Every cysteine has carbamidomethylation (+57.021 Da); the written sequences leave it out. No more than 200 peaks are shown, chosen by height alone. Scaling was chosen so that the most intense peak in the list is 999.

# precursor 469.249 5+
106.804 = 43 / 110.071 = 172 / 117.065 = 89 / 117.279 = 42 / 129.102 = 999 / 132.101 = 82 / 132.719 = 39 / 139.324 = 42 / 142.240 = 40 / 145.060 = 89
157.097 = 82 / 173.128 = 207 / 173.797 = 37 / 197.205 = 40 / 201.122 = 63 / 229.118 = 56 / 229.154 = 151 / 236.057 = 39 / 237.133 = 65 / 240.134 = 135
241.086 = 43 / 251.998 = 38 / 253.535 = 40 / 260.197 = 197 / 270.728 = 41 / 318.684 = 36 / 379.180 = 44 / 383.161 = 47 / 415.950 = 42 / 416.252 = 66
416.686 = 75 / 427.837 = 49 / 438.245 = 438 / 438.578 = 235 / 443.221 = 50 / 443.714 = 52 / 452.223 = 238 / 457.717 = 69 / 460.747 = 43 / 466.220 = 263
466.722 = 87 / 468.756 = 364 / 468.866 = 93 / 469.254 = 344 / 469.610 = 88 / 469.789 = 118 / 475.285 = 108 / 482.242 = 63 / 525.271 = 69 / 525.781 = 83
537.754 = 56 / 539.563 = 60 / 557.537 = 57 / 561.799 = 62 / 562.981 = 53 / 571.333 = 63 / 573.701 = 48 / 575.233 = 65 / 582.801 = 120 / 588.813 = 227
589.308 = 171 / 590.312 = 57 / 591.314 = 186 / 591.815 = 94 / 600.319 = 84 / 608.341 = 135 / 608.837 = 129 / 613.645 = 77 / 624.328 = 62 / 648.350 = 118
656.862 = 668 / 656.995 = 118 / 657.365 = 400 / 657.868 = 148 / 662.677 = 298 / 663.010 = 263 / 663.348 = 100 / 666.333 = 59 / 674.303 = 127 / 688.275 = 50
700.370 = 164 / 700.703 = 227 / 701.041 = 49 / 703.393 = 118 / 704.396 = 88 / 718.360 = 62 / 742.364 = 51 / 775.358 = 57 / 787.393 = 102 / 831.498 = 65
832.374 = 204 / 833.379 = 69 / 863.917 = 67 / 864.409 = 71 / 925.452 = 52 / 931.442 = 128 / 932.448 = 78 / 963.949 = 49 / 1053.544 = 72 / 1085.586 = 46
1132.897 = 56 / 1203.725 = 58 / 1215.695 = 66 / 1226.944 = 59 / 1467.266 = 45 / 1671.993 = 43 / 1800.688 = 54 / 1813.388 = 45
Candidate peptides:
1. VGSLDNAHHVPGGGNVKIDSQKL - confident
Calculated mass: 2341.2139 Da; Matched intensity: 54%; Cleavages seen: 12 of 22; Protein: Microtubule-associated protein 2 (MAP2, P11137); Stretches of unproven order: V1-G2, N6-H9, G12-V16, I18-D19, S20-Q21
Explained peaks: imm. H (110.07) | int. GS-CO (117.07) | a2 (129.10) | y1 (132.10) | int. GS (145.06) | b2 (157.10) | int. SL-CO (173.13) | int. SL (201.12) | int. LD (229.12) | int. HV (237.13) | y2 (260.20) | y7^2 (416.25) | y13^3 (438.25) | y13^3 13C (438.58) | b9-NH3^2 (457.72) | b9^2 (466.22) | b9^2 13C (466.72) | y4 (475.29) | y12^2 (608.34) | y12^2 13C (608.84) | y18^3 (624.33) | y13-NH3^2 (648.35) | y13^2 (656.86) | y13^2 13C (657.37) | y13^2 13C2 (657.87) | y19^3 (662.68) | y19^3 13C (663.01) | y19^3 13C2 (663.35) | y20^3 (700.37) | y20^3 13C (700.70) | y20^3 13C2 (701.04) | y6 (703.39) | y6 13C (704.40) | y7 (831.50) | b19-H2O^2 (925.45) | b9 (931.44) | b9 13C (932.45)

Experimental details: Species sampled: Homo sapiens. Fragmentation technique: HCD.